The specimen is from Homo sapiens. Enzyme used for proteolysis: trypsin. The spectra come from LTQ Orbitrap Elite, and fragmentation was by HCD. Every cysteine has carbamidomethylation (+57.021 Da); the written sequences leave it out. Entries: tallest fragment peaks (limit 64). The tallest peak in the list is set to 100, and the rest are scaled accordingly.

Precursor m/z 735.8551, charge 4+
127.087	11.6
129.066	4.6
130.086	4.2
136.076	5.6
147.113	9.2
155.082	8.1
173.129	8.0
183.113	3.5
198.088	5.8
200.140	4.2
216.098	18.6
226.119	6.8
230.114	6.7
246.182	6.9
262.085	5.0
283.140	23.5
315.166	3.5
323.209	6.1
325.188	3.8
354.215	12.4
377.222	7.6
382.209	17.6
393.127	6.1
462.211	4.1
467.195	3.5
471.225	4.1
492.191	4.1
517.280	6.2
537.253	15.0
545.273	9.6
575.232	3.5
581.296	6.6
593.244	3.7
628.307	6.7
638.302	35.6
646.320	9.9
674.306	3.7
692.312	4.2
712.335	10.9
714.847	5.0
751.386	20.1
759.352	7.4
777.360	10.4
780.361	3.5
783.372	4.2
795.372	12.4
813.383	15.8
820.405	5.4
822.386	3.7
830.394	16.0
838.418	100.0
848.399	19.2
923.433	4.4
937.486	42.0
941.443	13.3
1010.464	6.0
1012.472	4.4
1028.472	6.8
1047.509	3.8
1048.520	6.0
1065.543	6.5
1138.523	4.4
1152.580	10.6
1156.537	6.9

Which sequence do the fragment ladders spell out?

Precursor (4+) at m/z 735.8551: neutral mass 2939.391 Da.

y series (read from the C-terminus; start 19.018, water plus a proton):
y1 147.113: +128.095 = K
y2 246.182: +99.069 = V
y3 377.222: +131.040 = M
y4 537.253: +160.031 = C(+57.02)
y5 638.302: +101.049 = T
y6 751.386: +113.084 = L/I
y7 838.418: +87.032 = S
y8 937.486: +99.068 = V
y9 1065.543: +128.057 = Q
y10 1152.580: +87.037 = S
MH+ minus the last y ion: 1787.82 = residues left unassigned

b-ion series, N-terminus onward, starting at 1.007 (a proton):
b2 155.082: +154.075 = a gap consistent with G + P
b3 283.140: +128.058 = Q
b4 382.209: +99.069 = V
b5 545.273: +163.064 = Y
b6 646.320: +101.047 = T
b7 777.360: +131.040 = M
b8 848.399: +71.039 = A

Given the precursor mass, the b ion at 848.399 and the y ion at 1152.580 break bonds that are 940.43 apart: residues left unassigned

The steps fix <gap 154.075>QVYTMA<gap 940.43>SQVSLTCMVK, where a mass stands for residues that they leave open. Read L as L or I.

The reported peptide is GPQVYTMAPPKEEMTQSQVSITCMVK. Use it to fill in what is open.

154.075: GP, 154.074 by calculation
940.43: PPKEEMTQ, 940.432 by calculation
The peptide's calculated mass is 2939.390 Da.

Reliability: secure
Identified fragments:
mz,ion
127.087,a2
130.086,y1-NH3
136.076,imm. Y
147.113,y1
155.082,b2
198.088,int. QS-H2O
216.098,int. QS
226.119,int. PQ
230.114,int. TQ
246.182,y2
262.085,int. TC
283.140,b3
315.166,int. SQV
323.209,int. PPK
325.188,int. PQV
354.215,a4
377.222,y3
382.209,b4
393.127,int. TCM
467.195,int. YTMA
492.191,int. TCMV
517.280,a5
537.253,y4
545.273,b5
581.296,int. PPKEE
628.307,b6-H2O
638.302,y5
646.320,b6
712.335,int. PPKEEM
714.847,b13^2
751.386,y6
759.352,b7-H2O
777.360,b7
780.361,b14^2
820.405,y7-H2O
830.394,b8-H2O
838.418,y7
848.399,b8
937.486,y8
941.443,y16-NH3^2
1048.520,y9-NH3
1065.543,y9
1152.580,y10